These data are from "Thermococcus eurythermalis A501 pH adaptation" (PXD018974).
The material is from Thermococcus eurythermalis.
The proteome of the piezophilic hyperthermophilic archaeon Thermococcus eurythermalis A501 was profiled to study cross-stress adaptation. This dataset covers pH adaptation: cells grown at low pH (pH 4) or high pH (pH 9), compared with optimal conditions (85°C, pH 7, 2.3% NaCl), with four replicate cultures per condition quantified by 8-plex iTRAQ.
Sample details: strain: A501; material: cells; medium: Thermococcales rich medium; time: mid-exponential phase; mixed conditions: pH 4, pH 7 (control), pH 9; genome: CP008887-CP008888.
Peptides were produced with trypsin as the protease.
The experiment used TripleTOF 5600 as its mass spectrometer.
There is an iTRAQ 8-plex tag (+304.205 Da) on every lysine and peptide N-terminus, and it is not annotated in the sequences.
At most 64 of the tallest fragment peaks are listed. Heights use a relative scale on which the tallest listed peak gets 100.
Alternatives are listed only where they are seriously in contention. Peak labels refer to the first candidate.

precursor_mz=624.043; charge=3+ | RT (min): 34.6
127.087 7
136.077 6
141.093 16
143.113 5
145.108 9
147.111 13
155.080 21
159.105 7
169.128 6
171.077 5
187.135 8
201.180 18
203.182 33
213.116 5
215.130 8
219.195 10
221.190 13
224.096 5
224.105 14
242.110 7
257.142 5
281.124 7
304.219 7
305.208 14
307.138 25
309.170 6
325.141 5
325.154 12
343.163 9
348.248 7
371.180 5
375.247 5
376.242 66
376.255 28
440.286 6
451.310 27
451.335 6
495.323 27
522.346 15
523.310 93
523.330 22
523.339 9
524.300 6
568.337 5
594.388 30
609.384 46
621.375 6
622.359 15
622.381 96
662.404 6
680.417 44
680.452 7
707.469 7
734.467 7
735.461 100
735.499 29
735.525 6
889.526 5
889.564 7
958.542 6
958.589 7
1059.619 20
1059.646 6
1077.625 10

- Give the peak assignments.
  127.087	int PG-CO
155.080	int PG
224.105	int PGS-H2O
242.110	int PGS
305.208	y3^2
343.163	int PGST
348.248	a1
376.255	b1
451.310	y1
495.323	a2
522.346	y2
523.310	b2
568.337	y9^2
594.388	a3
609.384	y3
622.381	b3
662.404	y4-H2O
680.417	y4
707.469	a4
735.461	b4
889.526	b6
958.589	b7-H2O
1059.619	b8-H2O
1077.625	b8

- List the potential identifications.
  AFVLPGSTIASAK - 0.99

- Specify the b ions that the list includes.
  b1, b2, b3, b4, b6 and b8.

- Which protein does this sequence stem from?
  Cobalamin adenosyltransferase (TEU_09580, A0A097QVR0), residues 102 to 114.

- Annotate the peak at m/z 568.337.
  It is y9^2 at m/z 568.337: the last 9 residues (PGSTIASAK), charge 2+.

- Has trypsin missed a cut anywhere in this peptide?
  There are none.